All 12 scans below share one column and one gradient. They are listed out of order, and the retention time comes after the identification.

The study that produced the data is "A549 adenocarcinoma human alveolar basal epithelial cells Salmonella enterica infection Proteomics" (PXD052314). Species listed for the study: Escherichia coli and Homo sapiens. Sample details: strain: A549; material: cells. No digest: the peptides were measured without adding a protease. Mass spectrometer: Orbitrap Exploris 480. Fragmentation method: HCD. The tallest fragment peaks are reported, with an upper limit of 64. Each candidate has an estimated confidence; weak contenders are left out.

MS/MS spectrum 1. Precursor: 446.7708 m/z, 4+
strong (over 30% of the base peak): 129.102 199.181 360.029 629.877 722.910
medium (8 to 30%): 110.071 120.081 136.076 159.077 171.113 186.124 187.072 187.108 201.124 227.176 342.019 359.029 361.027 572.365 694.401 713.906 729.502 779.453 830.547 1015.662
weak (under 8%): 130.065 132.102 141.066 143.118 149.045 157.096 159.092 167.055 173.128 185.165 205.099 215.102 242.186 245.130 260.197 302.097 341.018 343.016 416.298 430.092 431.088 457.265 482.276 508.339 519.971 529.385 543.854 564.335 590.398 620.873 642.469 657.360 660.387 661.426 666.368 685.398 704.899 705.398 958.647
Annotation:
ion	m/z
y1	132.102
internal-LG-CO	143.118
internal-GE-CO	159.077
internal-LG	171.113
internal-SL-CO	173.128
internal-GK	186.124
internal-GE	187.072
a2	199.181
internal-SL	201.124
b2	227.176
y2-H2O	242.186
y2	260.197
internal-GED	302.097
y3	416.298
y14+++	482.276
y9++	508.339
y15+++	519.971
y4	529.385
y10++	543.854
y11++	572.365
y12-H2O++	620.873
y12++	629.877
y5	642.469
y13-H2O++	685.398
y13++	694.401
y14-H2O++	713.906
y14++	722.910
y6	729.502
y15++	779.453
y7	830.547
y8	958.647
y9	1015.662
Leading candidate: LLLGEDGAGKTSLIRKI, probability 0.99
RT (min): 54.4

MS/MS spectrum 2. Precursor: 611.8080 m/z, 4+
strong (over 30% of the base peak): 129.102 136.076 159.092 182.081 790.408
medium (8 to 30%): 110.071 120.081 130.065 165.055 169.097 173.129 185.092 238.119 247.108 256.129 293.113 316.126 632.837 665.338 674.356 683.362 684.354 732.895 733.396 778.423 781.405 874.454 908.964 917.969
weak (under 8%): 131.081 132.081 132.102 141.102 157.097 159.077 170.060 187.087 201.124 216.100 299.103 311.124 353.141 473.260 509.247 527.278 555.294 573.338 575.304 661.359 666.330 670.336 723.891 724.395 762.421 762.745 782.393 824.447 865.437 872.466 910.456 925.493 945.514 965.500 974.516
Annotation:
ion	m/z
immonium H	110.071
internal-GV-CO	129.102
internal-AS-CO	131.081
immonium Y	136.076
internal-GV	157.097
internal-AS	159.077
immonium W	159.092
b2-NH3	169.097
internal-TV-CO	173.129
y1	182.081
internal-TV	201.124
internal-PAS-H2O	238.119
internal-PAS	256.129
y2-H2O	293.113
y2	311.124
b5	509.247
b16+++	527.278
internal-PASLW	555.294
b13++	632.837
b7	665.338
b14-H2O++	674.356
b14++	683.362
b15-H2O++	723.891
b15-H2O++ 13C	724.395
b15++	732.895
b15++ 13C	733.396
b8	778.423
b16-H2O++	781.405
b16++	790.408
b18++	874.454
b19-H2O++	908.964
b19++	917.969
b20-H2O++	965.500
b20++	974.516
Leading candidate: KGDHAGVLKASAETVDPASLWEY, probability 0.99
RT (min): 65.4

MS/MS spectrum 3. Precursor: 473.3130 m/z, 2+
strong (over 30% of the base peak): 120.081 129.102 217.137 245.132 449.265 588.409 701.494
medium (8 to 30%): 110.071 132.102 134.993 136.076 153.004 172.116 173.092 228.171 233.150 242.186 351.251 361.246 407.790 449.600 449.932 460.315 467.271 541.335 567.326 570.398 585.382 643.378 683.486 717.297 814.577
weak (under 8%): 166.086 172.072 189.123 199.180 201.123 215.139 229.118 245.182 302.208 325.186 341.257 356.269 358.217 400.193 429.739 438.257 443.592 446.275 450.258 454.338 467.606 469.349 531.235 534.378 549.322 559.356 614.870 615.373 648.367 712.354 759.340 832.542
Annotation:
ion	m/z
y1	132.102
y2-H2O	215.139
a2	217.137
y2	233.150
b2	245.132
internal-IKV	341.257
y6++	351.251
internal-KVK	356.269
b3	358.217
y3	361.246
y7++	407.790
internal-LIKV	454.338
y4	460.315
internal-IKVK	469.349
y5-H2O	570.398
b5	585.382
y5	588.409
y6-H2O	683.486
y6	701.494
y7	814.577
Leading candidate: MLIKVKTL, probability 0.99
RT (min): 46.1

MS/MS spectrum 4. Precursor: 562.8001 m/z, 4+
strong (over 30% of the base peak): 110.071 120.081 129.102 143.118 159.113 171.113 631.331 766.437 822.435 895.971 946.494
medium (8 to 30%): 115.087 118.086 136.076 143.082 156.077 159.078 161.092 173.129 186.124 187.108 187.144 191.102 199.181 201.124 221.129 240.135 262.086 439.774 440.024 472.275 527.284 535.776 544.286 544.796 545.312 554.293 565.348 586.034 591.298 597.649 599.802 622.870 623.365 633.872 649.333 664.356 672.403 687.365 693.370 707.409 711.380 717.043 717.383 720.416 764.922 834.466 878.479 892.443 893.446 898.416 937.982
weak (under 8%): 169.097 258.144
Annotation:
ion	m/z
immonium H	110.071
immonium F	120.081
a2	143.118
internal-AS	159.078
internal-SV-CO	159.113
internal-SV-H2O	169.097
b2	171.113
internal-VT-CO	173.129
internal-SV	187.108
y2	191.102
internal-VT	201.124
b3-H2O	240.135
b3	258.144
y10++	565.348
y15+++	597.649
y16+++	631.331
y11++	633.872
y17+++	664.356
y18+++	693.370
y12++	707.409
y19+++	717.043
y19+++ 13C	717.383
y13++	764.922
y14++	822.435
y15++	895.971
y16-NH3++	937.982
y16++	946.494
Leading candidate: VASVTFDDFHKNSARIIRTA, probability 0.99
RT (min): 49.4

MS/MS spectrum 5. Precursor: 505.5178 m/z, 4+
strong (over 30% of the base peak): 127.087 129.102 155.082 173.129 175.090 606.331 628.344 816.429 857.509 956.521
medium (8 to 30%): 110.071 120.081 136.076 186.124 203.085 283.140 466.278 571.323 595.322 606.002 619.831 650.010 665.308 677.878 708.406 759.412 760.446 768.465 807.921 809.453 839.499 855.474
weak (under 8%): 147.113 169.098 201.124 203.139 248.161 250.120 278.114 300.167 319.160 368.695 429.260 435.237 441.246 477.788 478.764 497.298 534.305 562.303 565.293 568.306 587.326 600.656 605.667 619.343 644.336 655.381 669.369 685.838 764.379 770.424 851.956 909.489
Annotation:
ion	m/z
immonium F	120.081
immonium Y	136.076
a2	175.090
internal-GK	186.124
b2	203.085
internal-NY-CO	250.120
internal-NY	278.114
internal-GKN	300.167
y3	466.278
y7++	478.764
y9++	571.323
y14+++	587.326
y4	595.322
y15+++	606.331
y10-H2O++	619.343
y10-NH3++	619.831
y10++	628.344
y16+++	650.010
b6	665.308
y11-NH3++	669.369
y11++	677.878
y5	708.406
y12++	759.412
b7	764.379
y13-NH3++	807.921
y13++	816.429
y6	855.474
y7	956.521
Leading candidate: AMGKNYVNGKTFLEKRY, probability 0.99
RT (min): 38.0

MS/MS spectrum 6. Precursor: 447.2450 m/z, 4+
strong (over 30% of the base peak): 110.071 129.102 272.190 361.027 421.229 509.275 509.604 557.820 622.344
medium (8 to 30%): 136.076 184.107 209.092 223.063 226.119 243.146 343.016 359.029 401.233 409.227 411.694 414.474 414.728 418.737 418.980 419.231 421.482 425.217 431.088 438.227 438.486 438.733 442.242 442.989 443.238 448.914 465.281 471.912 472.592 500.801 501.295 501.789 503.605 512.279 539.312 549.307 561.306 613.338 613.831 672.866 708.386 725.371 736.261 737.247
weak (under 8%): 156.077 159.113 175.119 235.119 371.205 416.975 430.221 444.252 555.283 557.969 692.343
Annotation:
ion	m/z
b2-NH3	226.119
b2	243.146
y4++	272.190
b3	371.205
y6++	401.233
y14++++	418.737
b4-NH3	425.217
b4	442.242
parent-NH3++++	442.989
parent-NH3++++ 13C	443.238
y11+++	448.914
y7++	465.281
y12+++	472.592
y8++	500.801
y9-NH3++	549.307
y9++	557.820
y10-H2O++	613.338
y10-NH3++	613.831
y10++	622.344
y11++	672.866
y12++	708.386
Leading candidate: NKQATENAKEEVRRI, probability 0.99
RT (min): 20.1

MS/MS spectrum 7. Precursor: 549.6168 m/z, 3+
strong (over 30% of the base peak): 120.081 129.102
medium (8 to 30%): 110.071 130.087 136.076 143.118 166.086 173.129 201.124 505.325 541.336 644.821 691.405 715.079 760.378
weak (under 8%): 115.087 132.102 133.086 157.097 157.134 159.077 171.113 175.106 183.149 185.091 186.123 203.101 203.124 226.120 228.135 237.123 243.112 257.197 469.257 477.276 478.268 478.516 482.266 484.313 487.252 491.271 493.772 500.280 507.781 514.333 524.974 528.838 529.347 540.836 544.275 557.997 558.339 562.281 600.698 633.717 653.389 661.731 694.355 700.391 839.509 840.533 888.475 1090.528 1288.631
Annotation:
ion	m/z
immonium F	120.081
immonium Y	136.076
y1	166.086
y2	237.123
y11++	644.821
y12++	694.355
y6	760.378
y7	888.475
y9	1090.528
y11	1288.631
Leading candidate: KMVPTSDKGRFYAF, probability 0.99
RT (min): 45.1

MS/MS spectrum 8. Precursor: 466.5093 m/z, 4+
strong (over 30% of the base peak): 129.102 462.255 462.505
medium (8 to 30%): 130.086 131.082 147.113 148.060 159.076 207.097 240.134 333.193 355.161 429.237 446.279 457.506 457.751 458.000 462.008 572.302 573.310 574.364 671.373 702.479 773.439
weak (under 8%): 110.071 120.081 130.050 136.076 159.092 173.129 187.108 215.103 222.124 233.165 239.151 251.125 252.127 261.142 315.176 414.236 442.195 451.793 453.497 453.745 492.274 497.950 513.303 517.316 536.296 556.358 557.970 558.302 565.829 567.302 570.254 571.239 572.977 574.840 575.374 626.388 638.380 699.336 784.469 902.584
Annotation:
ion	m/z
b2-H2O++	120.081
y1-H2O	129.102
y1-NH3	130.086
y1	147.113
immonium W	159.092
b2-H2O	239.151
b2-NH3	240.134
y2	333.193
b3-NH3	355.161
b4-NH3	442.195
y3	446.279
y7++	451.793
parent-H2O++++	462.008
parent-NH3++++	462.255
parent-NH3++++ 13C	462.505
y12+++	497.950
y8++	517.316
y13+++	536.296
y4-H2O	556.358
y9-NH3++	565.829
b5-H2O	570.254
b5-NH3	571.239
b14+++	572.977
y4	574.364
y10++	638.380
b6-NH3	699.336
y5	702.479
y7	902.584
Leading candidate: QKDSEKNMSIKKLWK, probability 0.99
RT (min): 31.0

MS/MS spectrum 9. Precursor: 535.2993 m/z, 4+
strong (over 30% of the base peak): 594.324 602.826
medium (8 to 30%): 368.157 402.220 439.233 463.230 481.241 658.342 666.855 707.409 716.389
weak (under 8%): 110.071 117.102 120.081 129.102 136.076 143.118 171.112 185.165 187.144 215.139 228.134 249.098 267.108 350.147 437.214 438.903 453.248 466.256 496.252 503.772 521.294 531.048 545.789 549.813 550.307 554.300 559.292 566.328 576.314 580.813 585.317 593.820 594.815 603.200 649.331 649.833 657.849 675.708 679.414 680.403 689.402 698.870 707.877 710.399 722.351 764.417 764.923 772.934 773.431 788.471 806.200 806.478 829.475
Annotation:
ion	m/z
immonium H	110.071
immonium Y	136.076
internal-TI-CO	187.144
internal-TI	215.139
internal-VQ	228.134
b2-H2O	249.098
b2	267.108
b3-H2O	350.147
b3	368.157
y10+++	402.220
y3	439.233
a4	453.248
b4-H2O	463.230
b4	481.241
y4	496.252
y8++	503.772
y9-NH3++	545.789
y9++	554.300
a5	566.328
b5-H2O	576.314
y10-H2O++	593.820
b5	594.324
y10++	602.826
y11-H2O++	657.849
y11-NH3++	658.342
y11++	666.855
a6	679.414
b6-H2O	689.402
b6	707.409
y12-NH3++	707.877
y12++	716.389
y6	722.351
y13-NH3++	764.417
y13++	772.934
y13++ 13C	773.431
b7-H2O	788.471
b7	806.478
y14++	829.475
Leading candidate: (ac)-SHTILLVQPTKRPEGRTY, probability 0.99
RT (min): 44.9

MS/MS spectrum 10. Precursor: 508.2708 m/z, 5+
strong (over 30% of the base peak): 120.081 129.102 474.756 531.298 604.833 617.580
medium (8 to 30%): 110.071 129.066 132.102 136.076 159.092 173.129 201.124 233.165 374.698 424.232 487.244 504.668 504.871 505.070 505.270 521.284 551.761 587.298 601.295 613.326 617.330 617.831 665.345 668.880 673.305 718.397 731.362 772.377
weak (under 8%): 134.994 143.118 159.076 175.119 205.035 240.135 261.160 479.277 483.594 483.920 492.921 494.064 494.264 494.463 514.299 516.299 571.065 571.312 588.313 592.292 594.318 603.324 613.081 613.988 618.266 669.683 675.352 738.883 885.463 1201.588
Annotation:
ion	m/z
immonium F	120.081
b2	129.066
internal-GT	159.076
immonium W	159.092
internal-TV-CO	173.129
y1	175.119
internal-TV	201.124
internal-FL-CO	233.165
internal-FL	261.160
y6++	374.698
y7++	424.232
y8++	474.756
y12+++	479.277
b9++	487.244
b13+++	492.921
y21^5	494.064
y21^5 13C	494.264
y21^5 13C2	494.463
parent-H2O^5	504.668
parent-NH3^5	504.871
parent-NH3^5 13C	505.070
parent-NH3^5 13C2	505.270
b5	514.299
y9++	531.298
b10++	551.761
b11-H2O++	592.292
y15+++	594.318
b11++	601.295
y10++	604.833
y16+++	613.326
b12++	665.345
y11++	668.880
y17+++	675.352
y6-NH3	731.362
b13++	738.883
b11	1201.588
Leading candidate: AGEKKWGTDEVKFLTVLCSRNR, probability 0.99
RT (min): 64.4

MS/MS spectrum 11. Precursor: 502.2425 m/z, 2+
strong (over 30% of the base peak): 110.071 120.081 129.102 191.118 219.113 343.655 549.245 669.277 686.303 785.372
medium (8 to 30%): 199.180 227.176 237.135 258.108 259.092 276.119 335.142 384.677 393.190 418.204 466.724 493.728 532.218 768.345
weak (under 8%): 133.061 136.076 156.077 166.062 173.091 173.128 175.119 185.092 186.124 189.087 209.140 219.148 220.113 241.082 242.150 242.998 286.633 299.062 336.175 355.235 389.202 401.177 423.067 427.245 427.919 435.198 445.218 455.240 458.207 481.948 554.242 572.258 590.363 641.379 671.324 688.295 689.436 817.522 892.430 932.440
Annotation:
ion	m/z
immonium H	110.071
immonium F	120.081
y1	133.061
a2	191.118
internal-VH-CO	209.140
b2	219.113
internal-VH	237.135
y5-NH3++	335.142
y5++	343.655
y6-NH3++	384.677
y6++	393.190
y3-NH3	401.177
y3	418.204
a4	427.245
b4	455.240
y7-NH3++	458.207
y7++	466.724
parent-NH3++	493.728
y4-NH3	532.218
y4	549.245
y5-NH3	669.277
y5	686.303
y6-NH3	768.345
y6	785.372
y7	932.440
Leading candidate: AFVHMREN, probability 0.99
RT (min): 24.1

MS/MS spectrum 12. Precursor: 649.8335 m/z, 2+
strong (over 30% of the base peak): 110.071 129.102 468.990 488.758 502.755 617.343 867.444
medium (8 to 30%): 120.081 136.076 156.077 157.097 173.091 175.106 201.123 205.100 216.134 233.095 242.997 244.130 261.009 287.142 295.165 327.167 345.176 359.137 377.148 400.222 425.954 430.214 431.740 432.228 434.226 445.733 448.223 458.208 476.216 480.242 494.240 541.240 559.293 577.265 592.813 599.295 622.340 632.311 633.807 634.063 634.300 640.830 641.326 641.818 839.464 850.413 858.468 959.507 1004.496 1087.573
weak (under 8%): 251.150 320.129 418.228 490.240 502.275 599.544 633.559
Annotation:
ion	m/z
immonium H	110.071
immonium Y	136.076
y2	295.165
internal-PQT	327.167
y3	432.228
b8++	434.226
b5-H2O	494.240
b9++	502.755
b10++	559.293
y10++	592.813
parent-H2O++	640.830
parent-NH3++	641.326
b8-NH3	850.413
y7	858.468
b8	867.444
y8	959.507
b9	1004.496
y9	1087.573
Leading candidate: NPQTARQAHLY, probability 0.99
RT (min): 23.3